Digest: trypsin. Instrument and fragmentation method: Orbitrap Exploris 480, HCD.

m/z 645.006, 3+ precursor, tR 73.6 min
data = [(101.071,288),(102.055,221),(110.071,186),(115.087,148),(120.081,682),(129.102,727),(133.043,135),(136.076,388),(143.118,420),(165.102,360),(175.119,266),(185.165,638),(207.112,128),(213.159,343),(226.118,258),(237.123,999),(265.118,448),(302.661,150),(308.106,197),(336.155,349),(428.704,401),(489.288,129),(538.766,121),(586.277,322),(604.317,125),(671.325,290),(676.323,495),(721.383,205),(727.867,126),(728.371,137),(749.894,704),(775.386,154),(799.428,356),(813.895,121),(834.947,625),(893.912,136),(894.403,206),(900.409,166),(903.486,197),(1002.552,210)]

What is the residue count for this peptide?
The peptide has 17 residues.

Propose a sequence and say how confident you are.
- TYAVGPNEVVKVPFPC[Carbamidomethyl]R (prob. 99%)

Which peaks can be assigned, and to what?
175.12 y1
676.32 y5
775.39 y6
903.49 y7
1002.55 y8
721.38 y12(2+)
749.89 y13(2+)
799.43 y14(2+)
834.95 y15(2+)
265.12 b2
336.16 b3
237.12 a2
102.06 imm. E
120.08 imm. F
133.04 imm. C(cam)
136.08 imm. Y

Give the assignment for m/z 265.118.
The ion observed at m/z 265.118 is b2. It represents the first 2 residues (TY), charge 1+.

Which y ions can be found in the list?
y1, y5, y6, y7, y8, y12, y13, y14 and y15.

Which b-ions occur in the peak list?
b2 and b3.

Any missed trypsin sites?
n = 1; after K11.